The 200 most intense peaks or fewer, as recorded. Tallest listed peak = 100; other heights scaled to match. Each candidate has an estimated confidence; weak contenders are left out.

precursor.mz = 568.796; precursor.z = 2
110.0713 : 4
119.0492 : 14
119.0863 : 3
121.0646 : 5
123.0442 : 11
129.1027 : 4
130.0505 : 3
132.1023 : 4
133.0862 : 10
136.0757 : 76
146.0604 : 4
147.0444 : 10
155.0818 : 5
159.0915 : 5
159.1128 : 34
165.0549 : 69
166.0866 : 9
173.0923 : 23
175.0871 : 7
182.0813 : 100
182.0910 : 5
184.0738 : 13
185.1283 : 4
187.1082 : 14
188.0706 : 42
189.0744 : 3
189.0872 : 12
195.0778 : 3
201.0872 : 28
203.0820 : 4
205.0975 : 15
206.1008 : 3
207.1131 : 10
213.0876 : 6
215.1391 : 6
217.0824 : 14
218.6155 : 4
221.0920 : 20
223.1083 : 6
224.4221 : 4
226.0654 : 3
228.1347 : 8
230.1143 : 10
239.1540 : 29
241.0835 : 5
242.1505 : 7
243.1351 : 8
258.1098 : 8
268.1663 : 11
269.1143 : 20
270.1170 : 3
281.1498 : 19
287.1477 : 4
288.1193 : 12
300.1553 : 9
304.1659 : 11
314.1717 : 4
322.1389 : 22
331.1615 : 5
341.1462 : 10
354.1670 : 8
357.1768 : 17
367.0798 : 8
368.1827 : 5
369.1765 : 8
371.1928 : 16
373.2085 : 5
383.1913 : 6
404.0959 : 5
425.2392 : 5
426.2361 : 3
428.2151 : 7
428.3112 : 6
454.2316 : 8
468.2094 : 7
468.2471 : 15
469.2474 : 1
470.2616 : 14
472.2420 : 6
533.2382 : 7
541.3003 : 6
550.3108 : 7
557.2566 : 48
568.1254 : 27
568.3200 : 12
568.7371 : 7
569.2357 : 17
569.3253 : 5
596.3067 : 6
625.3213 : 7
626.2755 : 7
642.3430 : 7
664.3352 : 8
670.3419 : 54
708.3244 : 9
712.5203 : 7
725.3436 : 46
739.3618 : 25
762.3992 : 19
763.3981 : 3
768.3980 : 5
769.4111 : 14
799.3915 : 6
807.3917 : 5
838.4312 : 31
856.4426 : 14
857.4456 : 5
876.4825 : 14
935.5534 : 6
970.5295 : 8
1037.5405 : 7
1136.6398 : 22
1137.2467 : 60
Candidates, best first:
1. AEVQEIVSVY [99%]
Mods: none | Calculated monoisotopic mass: 1135.5761 Da | Share of listed intensity explained: 32% | Bond coverage: 8 of 9 | Organism: Homo sapiens | Precursor neutral mass: 1135.577 Da | Order not shown by the fragments: A1-E2
Annotation:
182.0813 → y1
281.1498 → y2
368.1827 → y3
201.0872 → b2
300.1553 → b3
428.2151 → b4
557.2566 → b5
670.3419 → b6
769.4111 → b7
856.4426 → b8
838.4312 → b8-H2O
173.0923 → a2
642.3430 → a6
357.1768 → int EVQ
371.1928 → int QEI
470.2616 → int VQEI
136.0757 → Imm-Y
857.4456 → b8 M+1

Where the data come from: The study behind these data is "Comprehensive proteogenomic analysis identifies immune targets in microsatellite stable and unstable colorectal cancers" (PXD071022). Sample origin: Homo sapiens. Conditions of this sample: material: primary tumor tissue (sigmoid colon); clinical group: colon adenocarcinoma; extract: HLA class I peptides (W6/32 immunoprecipitation). Digestion enzyme: none used. Run on Orbitrap Ascend.